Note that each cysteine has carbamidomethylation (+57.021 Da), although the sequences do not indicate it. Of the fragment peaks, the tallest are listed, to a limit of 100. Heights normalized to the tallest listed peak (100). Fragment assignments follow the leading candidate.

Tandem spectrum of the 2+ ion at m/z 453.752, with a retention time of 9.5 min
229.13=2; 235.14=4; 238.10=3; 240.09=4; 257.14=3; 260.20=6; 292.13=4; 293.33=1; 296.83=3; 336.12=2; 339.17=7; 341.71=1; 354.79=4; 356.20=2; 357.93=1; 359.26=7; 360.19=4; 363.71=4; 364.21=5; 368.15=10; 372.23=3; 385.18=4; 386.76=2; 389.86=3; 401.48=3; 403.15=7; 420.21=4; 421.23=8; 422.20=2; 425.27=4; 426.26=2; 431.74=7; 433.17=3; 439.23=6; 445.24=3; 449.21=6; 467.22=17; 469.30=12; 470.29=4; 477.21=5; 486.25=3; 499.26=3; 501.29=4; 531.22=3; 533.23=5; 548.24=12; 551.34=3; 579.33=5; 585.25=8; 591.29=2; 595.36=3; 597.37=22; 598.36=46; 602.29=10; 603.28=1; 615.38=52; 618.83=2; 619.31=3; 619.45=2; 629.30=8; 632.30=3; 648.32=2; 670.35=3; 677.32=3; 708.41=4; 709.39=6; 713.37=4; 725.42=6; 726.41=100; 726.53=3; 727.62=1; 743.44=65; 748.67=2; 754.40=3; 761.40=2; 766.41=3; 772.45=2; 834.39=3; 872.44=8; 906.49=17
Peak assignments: y2 260.20; y3 359.26; y5 615.38; y6 743.44; y6++ 372.23; b2 292.13; b4 548.24; y4-NH3 470.29; y5-NH3 598.36; y6-NH3 726.41; y6-NH3++ 363.71; b3-NH3 403.15; b4-NH3 531.22; b5-H2O 629.30; precursor-NH3++ 445.24
Proposed sequence: YQQQVIK [70%]; something else [30%]

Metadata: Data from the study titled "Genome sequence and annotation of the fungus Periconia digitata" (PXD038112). Sample: Periconia digitata. The sample: strain: Y3 (CNCM I-4278); material: mycelium. Digestion enzyme: trypsin. Measurements were performed with timsTOF Pro as the instrument.